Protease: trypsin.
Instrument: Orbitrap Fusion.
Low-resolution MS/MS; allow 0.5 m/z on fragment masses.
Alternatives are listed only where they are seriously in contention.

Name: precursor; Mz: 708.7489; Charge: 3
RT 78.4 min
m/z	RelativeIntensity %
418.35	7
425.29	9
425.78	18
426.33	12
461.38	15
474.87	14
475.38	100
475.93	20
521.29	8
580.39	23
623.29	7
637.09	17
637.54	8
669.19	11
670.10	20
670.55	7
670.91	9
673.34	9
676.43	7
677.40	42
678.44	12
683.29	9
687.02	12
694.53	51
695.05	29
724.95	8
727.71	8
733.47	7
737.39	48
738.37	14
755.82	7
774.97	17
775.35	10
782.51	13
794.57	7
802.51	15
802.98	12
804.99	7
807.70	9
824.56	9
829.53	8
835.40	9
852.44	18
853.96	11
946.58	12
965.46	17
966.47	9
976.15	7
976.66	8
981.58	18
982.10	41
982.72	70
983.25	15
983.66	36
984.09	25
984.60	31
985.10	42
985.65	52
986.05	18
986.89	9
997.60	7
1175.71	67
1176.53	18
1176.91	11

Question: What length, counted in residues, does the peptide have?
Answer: It contains 13 residues.

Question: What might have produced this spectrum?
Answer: [TMTpro]-LK[TMTpro]VPIIDSEVC[Carbamidomethyl]SR, very high, 99%

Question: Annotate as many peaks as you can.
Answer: 521.29 y4; 737.39 y6 +SE; 852.44 y7 +D; 965.46 y8 +I; 1175.71 y10 +PI; 853.96 y12++ +K[TMTpro]V; 418.35 b1 +[TMTpro]-L; 475.38 b3++ +K[TMTpro]V; 637.09 b6++ +PII; 694.53 b7++ +D; 802.51 b9++ +SE; 966.47 y8 iso1; 1176.53 y10 iso1

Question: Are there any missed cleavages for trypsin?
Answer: 1 skipped, after K2.

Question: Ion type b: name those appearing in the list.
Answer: b1, b3, b6, b7 and b9.

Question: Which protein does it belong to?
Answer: Serine protease 22 (PRSS22, A0A1D5R5A4), residues 304 to 316 (not unique: other genes encoding it, 1).